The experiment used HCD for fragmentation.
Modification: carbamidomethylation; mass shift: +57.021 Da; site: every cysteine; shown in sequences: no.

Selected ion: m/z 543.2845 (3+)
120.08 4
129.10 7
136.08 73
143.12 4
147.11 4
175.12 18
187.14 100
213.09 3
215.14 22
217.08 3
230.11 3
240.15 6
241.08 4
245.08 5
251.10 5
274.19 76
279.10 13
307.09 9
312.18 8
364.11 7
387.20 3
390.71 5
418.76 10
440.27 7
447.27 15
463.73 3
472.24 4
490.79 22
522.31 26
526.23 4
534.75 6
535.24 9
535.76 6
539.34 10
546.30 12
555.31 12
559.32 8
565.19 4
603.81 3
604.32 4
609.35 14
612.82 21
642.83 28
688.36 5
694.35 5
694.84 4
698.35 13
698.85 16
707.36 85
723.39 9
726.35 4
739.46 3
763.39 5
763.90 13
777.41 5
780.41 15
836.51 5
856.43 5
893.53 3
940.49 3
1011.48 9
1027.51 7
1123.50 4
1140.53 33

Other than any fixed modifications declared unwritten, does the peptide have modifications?
No reportable modification.

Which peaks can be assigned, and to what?
y1 (175.12) | y2 (274.19) | y5 (559.32) | y6 (688.36) | y9 (1027.51) | y11^2 (642.83) | y12^2 (707.36) | y13^2 (763.90) | b2 (215.14) | b8 (940.49) | y12-H2O^2 (698.35) | y12-NH3^2 (698.85) | a2 (187.14) | int(ETR) (387.20) | int(PNQEG) (526.23)

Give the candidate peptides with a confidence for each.
1) TLETRPNQEGIDVR (prob. 99%)

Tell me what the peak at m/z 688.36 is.
You are looking at y6 at m/z 688.36, which corresponds to the last 6 residues (EGIDVR), charge 1+.

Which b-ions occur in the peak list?
b2 and b8.